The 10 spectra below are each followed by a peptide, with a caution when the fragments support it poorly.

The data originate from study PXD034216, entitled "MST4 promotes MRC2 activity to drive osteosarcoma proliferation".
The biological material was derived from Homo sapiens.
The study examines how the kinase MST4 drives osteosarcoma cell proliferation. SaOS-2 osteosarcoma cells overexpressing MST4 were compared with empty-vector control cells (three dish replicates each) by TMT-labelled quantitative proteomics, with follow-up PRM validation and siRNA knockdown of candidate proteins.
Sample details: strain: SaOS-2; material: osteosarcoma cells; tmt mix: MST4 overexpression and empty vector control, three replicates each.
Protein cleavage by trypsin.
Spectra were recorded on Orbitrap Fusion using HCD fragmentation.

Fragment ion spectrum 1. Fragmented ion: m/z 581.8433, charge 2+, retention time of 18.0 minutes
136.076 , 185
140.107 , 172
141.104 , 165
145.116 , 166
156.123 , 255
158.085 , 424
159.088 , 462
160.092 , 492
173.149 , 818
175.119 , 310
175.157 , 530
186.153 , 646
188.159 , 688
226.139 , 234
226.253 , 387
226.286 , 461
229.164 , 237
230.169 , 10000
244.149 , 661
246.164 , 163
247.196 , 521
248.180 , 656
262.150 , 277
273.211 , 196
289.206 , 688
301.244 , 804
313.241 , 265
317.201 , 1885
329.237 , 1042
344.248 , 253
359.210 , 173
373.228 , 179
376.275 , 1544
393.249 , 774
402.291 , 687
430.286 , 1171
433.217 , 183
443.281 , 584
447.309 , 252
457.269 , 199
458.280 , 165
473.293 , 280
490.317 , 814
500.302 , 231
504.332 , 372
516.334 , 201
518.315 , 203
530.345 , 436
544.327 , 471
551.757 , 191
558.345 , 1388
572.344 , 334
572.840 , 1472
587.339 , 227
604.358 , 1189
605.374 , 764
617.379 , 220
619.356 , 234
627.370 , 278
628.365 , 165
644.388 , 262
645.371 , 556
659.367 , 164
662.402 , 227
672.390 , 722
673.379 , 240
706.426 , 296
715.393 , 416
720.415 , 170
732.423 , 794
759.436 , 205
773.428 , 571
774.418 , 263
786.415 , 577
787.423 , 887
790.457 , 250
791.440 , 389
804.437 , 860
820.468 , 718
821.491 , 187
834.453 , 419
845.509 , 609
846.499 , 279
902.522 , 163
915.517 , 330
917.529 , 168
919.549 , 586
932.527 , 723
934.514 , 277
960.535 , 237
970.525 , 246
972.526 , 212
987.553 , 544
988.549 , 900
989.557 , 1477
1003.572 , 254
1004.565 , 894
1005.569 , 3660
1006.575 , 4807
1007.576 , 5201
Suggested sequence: unassigned
Precursor neutral mass: 1161.672 Da

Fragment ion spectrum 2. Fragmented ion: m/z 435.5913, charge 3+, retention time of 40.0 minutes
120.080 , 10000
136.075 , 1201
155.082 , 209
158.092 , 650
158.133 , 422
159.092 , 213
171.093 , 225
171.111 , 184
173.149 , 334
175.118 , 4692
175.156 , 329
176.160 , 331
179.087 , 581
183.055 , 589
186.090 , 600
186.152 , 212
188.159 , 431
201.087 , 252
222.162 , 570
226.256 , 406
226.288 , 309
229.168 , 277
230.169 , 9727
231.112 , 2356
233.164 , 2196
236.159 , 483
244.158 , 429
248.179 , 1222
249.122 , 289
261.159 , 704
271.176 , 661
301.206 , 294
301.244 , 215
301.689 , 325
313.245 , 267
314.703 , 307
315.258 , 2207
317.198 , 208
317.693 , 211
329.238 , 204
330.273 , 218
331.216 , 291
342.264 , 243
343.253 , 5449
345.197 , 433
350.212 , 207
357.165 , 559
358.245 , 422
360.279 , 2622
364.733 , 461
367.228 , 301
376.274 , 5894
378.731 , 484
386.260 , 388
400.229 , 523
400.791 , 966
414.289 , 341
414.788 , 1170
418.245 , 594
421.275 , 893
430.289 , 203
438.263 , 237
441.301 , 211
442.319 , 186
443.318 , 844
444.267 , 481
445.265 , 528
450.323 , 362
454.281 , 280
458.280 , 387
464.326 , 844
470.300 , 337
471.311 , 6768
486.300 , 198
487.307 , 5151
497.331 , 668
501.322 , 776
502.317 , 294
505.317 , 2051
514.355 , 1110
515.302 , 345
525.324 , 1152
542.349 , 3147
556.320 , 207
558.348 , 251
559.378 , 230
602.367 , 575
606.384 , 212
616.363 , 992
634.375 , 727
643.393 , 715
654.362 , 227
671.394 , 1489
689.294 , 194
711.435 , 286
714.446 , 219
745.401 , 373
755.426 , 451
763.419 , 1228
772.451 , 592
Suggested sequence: (+229.16)-IQAEFE(-18.01)K(+229.16)
Certainty: leaning, 80%
Precursor neutral mass: 1303.752 Da
Labelled peaks: 120.080: F immonium, 230.169: cleaved tag, 471.311: b2, 376.274: y1, 343.253: b1, 487.307: y2, 542.349: b3, 315.258: a1, 671.394: b4, 763.419: y4, 525.324: b3-17, 514.355: a3, 616.363: y3-18, 443.318: a2, 634.375: y3, 643.393: a4, 244.158: y2(2+), 745.401: y4-18, 454.281: b2-17, 201.087: int AE, 654.362: b4-17, 317.693: y3(2+)

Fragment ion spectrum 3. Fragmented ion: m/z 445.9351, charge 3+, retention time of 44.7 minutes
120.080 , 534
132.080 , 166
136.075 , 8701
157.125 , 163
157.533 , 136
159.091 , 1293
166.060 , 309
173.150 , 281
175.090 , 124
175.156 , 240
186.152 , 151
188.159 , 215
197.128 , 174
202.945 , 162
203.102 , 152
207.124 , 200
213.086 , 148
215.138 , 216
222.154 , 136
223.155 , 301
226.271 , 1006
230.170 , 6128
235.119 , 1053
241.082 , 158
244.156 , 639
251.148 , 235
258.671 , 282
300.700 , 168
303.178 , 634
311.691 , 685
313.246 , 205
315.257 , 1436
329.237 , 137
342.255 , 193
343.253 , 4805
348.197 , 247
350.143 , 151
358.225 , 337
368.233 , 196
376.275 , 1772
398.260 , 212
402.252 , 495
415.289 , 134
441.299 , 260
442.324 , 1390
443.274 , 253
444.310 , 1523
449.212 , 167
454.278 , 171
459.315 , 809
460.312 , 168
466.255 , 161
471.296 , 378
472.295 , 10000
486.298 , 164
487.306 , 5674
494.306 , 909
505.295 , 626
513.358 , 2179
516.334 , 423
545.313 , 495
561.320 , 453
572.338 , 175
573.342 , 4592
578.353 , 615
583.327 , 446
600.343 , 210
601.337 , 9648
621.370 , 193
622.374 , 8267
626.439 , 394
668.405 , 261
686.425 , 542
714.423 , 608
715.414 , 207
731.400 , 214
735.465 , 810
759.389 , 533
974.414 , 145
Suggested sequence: (+229.16)-LEELYT(-18.01)K(+229.16)
Certainty: fairly confident, 90%
Precursor mass error: -1.3 ppm | Share of listed intensity explained: 68% | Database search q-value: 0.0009 | Precursor neutral mass: 1334.783 Da
Labelled peaks: 472.295: b2, 601.337: b3, 136.075: Y immonium, 622.374: y3, 230.170: cleaved tag, 343.253: b1, 573.342: a3, 376.275: y1, 315.257: a1, 735.465: y4, 459.315: y2, 311.691: y3(2+), 303.178: y3-17(2+), 714.423: b4, 686.425: a4, 583.327: b3-18, 441.299: y2-18, 368.233: y4(2+)

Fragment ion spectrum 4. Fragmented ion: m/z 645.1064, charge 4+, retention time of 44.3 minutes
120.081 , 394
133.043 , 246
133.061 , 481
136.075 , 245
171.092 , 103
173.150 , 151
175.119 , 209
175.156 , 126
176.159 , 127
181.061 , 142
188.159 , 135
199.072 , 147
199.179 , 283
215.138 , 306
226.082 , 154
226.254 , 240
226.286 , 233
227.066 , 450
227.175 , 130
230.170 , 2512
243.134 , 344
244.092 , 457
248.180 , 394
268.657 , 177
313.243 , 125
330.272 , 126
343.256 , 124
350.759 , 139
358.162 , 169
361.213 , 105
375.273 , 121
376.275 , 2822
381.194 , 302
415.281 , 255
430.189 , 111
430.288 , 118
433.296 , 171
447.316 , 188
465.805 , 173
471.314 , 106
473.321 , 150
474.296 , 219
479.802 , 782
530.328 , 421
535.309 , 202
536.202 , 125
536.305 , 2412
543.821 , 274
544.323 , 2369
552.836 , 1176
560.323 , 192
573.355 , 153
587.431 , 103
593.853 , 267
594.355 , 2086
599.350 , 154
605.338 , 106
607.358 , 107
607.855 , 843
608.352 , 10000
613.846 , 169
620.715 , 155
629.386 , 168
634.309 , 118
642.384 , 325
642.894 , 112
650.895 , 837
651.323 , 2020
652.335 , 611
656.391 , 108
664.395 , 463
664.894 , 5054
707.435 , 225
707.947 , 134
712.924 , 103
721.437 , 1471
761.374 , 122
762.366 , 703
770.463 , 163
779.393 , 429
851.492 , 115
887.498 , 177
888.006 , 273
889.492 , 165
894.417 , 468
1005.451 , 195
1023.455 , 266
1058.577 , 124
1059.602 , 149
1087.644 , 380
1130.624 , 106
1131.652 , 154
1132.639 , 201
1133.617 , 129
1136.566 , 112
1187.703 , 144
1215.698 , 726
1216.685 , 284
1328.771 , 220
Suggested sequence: (+229.16)-K(+229.16)LEEEQIILEDQN(+0.98)C(+57.02)K(+229.16)
Certainty: confident, 99%
Precursor mass error: -0.4 ppm | Share of listed intensity explained: 64% | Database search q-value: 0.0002 | Precursor neutral mass: 2576.396 Da
Labelled peaks: 608.352: b6(2+), 664.894: b7(2+), 376.275: y1, 230.170: cleaved tag, 536.305: y2, 544.323: b5(2+), 721.437: b8(2+), 479.802: b4(2+), 1215.698: b6, 762.366: y4-17, 894.417: y5, 244.092: int DQ, 779.393: y4, 1087.644: b5, 243.134: int LE, 215.138: int LE-28, 199.179: int II-28, 1023.455: y6, 415.281: b3(2+), 133.043: C(cam) immonium, 1328.771: b7, 1005.451: y6-18, 268.657: y2(2+), 358.162: int LED, 599.350: b6-18(2+), 1187.703: a6, 350.759: b2(2+), 227.175: int II, 634.309: y3-17, 587.431: b1, 712.924: b8-17(2+)

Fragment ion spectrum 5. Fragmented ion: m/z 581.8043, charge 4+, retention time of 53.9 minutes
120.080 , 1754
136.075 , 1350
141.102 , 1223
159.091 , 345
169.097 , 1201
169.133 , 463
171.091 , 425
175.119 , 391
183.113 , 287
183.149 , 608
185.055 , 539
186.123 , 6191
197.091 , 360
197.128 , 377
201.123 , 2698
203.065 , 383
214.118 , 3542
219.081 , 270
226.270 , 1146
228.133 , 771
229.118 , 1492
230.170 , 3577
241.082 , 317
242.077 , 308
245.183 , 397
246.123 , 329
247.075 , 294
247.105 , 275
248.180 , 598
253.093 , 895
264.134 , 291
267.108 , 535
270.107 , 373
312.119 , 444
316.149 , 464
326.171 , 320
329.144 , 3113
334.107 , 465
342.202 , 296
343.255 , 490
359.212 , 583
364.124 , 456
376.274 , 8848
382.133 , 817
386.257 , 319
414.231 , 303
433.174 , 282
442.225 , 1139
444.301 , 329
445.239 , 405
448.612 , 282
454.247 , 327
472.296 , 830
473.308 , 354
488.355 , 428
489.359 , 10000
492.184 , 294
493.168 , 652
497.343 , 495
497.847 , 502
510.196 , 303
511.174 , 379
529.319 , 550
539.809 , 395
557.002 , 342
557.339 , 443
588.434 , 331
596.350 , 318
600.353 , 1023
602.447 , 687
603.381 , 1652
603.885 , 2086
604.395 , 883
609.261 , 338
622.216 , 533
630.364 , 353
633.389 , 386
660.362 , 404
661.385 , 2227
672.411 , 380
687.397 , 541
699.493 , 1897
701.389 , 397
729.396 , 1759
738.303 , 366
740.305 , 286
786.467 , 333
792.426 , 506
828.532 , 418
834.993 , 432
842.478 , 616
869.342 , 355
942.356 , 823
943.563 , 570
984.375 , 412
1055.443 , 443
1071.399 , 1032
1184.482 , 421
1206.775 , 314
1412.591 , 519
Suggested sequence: NVDLLSDMVQEHDEPILK(+229.16)
Certainty: confident, 99%
Precursor mass error: -2.2 ppm | Share of listed intensity explained: 57% | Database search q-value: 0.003 | Precursor neutral mass: 2323.188 Da
Labelled peaks: 489.359: y2, 376.274: y1, 186.123: a2, 230.170: cleaved tag, 214.118: b2, 329.144: b3, 201.123: int LS, 699.493: y4, 229.118: int DL, 442.225: b4, 253.093: int HD, 382.133: int EHD, 228.133: int VQ, 602.447: y3, 943.563: y6, 185.055: int SD-18, 267.108: int EH, 334.107: int SDM, 316.149: int LSD, 364.124: int EHD-18, 312.119: b3-17, 828.532: y5, 660.362: y9-18(2+), 245.183: y2(2+), 203.065: int SD, 511.174: int EHDE, 197.091: b2-17, 414.231: a4, 510.196: int QEHD, 342.202: int DLL, 247.075: int DM, 183.113: int LS-18, 433.174: int SDMV, 219.081: int DM-28

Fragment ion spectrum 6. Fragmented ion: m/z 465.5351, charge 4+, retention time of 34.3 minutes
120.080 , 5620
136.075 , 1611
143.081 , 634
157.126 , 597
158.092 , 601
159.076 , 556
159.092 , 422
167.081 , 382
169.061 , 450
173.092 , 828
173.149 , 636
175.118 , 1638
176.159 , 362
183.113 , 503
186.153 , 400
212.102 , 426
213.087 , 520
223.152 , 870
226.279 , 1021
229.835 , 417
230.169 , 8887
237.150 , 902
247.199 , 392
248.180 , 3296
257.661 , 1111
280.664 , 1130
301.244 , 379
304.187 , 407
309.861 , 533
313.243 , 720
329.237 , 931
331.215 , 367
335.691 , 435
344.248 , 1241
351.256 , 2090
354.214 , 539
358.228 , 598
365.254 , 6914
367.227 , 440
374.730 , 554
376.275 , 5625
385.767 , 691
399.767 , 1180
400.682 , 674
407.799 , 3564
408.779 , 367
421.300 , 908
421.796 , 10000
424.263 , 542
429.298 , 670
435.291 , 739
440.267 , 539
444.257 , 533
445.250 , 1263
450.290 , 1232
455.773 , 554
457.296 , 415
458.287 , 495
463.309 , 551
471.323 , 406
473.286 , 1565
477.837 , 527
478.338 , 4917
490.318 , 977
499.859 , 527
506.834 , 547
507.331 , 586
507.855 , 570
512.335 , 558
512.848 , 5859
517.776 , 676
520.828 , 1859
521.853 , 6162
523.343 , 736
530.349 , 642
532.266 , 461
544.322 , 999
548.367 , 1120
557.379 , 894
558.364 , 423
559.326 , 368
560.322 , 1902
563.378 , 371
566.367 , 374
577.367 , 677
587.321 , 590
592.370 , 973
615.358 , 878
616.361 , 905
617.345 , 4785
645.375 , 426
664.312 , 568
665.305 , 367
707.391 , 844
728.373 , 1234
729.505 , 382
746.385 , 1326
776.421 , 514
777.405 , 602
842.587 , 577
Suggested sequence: (+229.16)-K(+229.16)AAIISAEGD(-18.01)SK(+229.16)
Certainty: tentative, 55%
Not ruled out: (+229.16)-K(+229.16)AAIISAEGDS(-18.01)K(+229.16) (doubtful, 35%)
The doubt is over which residue is modified.
Precursor neutral mass: 1858.111 Da
Labelled peaks, taking the likeliest candidate: 421.796: b4(2+), 230.169: cleaved tag, 365.254: b3(2+), 521.853: b6(2+), 512.848: b6-18(2+), 376.275: y1, 478.338: b5(2+), 617.345: y4, 560.322: y3, 746.385: y5, 728.373: y5-18, 280.664: y3(2+), 548.367: b7-18(2+), 223.152: y2-18(2+), 143.081: int AA, 842.587: b4, 159.076: int SA, 463.309: y2, 729.505: b3

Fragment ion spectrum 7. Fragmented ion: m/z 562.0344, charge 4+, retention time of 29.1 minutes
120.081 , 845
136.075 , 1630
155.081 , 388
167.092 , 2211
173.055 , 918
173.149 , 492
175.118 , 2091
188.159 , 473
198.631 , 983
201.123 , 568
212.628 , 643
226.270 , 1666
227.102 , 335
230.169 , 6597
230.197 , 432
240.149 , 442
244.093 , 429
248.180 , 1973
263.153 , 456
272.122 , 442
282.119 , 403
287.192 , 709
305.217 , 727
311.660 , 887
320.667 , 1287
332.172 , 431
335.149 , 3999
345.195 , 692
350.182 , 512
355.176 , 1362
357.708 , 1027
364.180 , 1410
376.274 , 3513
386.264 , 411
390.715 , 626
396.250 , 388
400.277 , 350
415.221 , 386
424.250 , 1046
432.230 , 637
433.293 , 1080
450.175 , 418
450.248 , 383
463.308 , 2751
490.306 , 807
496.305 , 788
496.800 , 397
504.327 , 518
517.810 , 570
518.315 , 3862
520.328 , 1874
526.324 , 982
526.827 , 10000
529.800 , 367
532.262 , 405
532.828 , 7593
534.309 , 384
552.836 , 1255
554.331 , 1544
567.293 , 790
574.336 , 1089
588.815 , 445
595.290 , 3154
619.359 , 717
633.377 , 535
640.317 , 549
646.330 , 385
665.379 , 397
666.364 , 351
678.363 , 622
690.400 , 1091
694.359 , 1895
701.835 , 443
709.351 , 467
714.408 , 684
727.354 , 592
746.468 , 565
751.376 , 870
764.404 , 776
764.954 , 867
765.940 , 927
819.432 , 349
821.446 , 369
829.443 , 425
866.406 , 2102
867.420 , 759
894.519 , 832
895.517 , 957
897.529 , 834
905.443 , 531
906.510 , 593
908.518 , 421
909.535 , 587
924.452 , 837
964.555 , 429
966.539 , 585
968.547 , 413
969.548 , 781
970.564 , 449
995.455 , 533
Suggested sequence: (+229.16)-GHTDSVQDISFDH(+57.02)SGK(+229.16)
Certainty: fairly confident, 90%
Precursor mass error: -4.1 ppm | Share of listed intensity explained: 25% | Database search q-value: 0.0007 | Precursor neutral mass: 2244.108 Da
Labelled peaks: 230.169: cleaved tag, 376.274: y1, 520.328: y3, 364.180: b5(2+), 355.176: b5-18(2+), 320.667: b4(2+), 433.293: y2, 424.250: b2, 357.708: y4(2+), 311.660: b4-18(2+), 751.376: y11-17(2+), 120.081: F immonium, 287.192: b1, 714.408: y4, 212.628: b2(2+), 727.354: b5, 640.317: b4, 709.351: b5-18, 263.153: b3(2+), 588.815: y8(2+), 701.835: y10-17(2+), 829.443: y5, 396.250: a2, 415.221: y5(2+), 646.330: y9(2+)

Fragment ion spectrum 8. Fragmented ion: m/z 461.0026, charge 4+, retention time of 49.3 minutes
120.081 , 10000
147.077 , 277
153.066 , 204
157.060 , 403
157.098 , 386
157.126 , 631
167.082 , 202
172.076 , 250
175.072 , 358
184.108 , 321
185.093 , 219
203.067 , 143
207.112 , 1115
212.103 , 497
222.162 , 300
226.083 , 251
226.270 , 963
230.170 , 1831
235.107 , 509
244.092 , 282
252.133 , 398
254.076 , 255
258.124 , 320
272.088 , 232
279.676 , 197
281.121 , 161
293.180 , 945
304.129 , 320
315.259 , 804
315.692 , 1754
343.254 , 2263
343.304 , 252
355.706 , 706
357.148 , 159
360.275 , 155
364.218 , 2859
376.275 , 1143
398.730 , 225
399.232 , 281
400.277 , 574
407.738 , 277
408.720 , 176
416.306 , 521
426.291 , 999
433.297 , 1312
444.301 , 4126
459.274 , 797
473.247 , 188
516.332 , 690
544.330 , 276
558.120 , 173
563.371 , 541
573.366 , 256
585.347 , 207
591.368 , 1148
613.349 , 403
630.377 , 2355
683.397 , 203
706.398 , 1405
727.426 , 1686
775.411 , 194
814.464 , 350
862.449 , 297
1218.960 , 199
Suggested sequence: (+229.16)-LTFDSSFSPNT(-18.01)GK(+229.16)
Certainty: fairly confident, 90%
Precursor mass error: +2.2 ppm | Share of listed intensity explained: 82% | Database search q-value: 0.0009 | Precursor neutral mass: 1839.981 Da
Labelled peaks: 120.081: F immonium, 444.301: b2, 364.218: y5(2+), 630.377: y4, 343.254: b1, 230.170: cleaved tag, 315.692: y4(2+), 727.426: y5, 706.398: b4, 433.297: y2, 591.368: b3, 376.275: y1, 207.112: int SF-28, 426.291: b2-18, 315.259: a1, 355.706: y5-17(2+), 516.332: y3, 563.371: a3, 416.306: a2, 235.107: int SF, 212.103: int PN, 613.349: y4-17, 157.060: int SS-18, 157.098: int SP-28, 175.072: int SS, 814.464: y6, 184.108: int PN-28, 862.449: b6-18, 147.077: int SS-28, 407.738: y6(2+), 398.730: y6-18(2+), 185.093: int SP, 167.082: int SP-18, 775.411: b5-18, 203.067: int DS

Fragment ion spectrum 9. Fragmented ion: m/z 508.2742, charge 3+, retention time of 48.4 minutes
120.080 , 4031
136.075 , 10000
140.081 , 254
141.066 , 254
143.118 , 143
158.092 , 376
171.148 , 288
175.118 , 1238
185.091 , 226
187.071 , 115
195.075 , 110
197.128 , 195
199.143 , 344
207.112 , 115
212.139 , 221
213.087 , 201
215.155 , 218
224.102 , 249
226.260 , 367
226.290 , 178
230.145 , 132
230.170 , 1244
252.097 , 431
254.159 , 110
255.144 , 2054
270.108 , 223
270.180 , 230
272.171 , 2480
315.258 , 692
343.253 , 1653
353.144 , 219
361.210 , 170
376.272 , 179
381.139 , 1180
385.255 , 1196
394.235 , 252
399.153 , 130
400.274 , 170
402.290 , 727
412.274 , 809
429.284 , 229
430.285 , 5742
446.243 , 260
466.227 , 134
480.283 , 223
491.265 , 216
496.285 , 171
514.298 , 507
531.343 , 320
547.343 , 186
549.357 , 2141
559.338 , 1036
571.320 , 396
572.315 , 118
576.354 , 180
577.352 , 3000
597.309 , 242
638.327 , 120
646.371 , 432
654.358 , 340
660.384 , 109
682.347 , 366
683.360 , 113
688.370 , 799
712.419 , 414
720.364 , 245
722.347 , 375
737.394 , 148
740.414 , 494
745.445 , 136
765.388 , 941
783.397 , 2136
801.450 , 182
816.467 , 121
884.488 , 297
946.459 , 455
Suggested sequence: (+229.16)-LSFYET(-18.01)GEIPR
Certainty: leaning, 75%
Not ruled out: (+229.16)-LSFYE(-18.01)TGEIPR (doubtful, 15%)
The doubt is over which residue is modified.
Precursor neutral mass: 1521.801 Da
Labelled peaks, taking the likeliest candidate: 136.075: Y immonium, 430.285: b2, 120.080: F immonium, 577.352: b3, 272.171: y2, 549.357: a3, 783.397: y7, 255.144: y2-17, 343.253: b1, 230.170: cleaved tag, 175.118: y1, 385.255: y3, 559.338: b3-18, 765.388: y7-18, 412.274: b2-18, 402.290: a2, 315.258: a1, 514.298: y4, 740.414: b4, 946.459: y8, 252.097: int ET(-18.01)G-18, 712.419: a4, 571.320: y5, 158.092: y1-17, 654.358: y6, 141.066: int T(-18.01)G, 185.091: int ET(-18.01)-28, 270.108: int ET(-18.01)G, 213.087: int ET(-18.01), 496.285: y4-18, 399.153: int ET(-18.01)GE, 187.071: int GE, 195.075: int ET(-18.01)-18, 254.159: y2-18

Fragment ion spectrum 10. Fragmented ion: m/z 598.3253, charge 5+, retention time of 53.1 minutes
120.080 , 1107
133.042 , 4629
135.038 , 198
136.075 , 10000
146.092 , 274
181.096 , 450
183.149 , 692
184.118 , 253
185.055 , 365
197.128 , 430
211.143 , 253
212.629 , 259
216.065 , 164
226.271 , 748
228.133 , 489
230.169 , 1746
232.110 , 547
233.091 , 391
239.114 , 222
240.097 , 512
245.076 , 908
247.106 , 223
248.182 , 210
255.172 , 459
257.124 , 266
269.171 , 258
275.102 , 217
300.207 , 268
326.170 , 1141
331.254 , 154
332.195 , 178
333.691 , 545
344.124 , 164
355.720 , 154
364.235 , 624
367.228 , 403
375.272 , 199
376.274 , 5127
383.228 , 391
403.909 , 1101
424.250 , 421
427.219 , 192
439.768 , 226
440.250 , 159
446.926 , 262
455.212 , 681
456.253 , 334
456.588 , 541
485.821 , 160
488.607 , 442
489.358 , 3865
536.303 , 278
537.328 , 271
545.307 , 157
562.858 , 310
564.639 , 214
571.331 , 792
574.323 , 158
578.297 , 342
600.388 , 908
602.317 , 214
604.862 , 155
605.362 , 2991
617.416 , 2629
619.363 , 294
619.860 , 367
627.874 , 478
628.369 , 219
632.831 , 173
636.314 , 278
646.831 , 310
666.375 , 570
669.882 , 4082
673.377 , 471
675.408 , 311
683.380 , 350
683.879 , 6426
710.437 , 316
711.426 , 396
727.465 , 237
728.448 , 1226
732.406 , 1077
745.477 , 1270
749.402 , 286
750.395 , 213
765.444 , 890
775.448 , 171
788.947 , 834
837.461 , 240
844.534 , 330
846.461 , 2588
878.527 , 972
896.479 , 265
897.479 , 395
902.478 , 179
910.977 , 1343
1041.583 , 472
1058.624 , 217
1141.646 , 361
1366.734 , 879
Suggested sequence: no peptide assigned
Precursor neutral mass: 2986.590 Da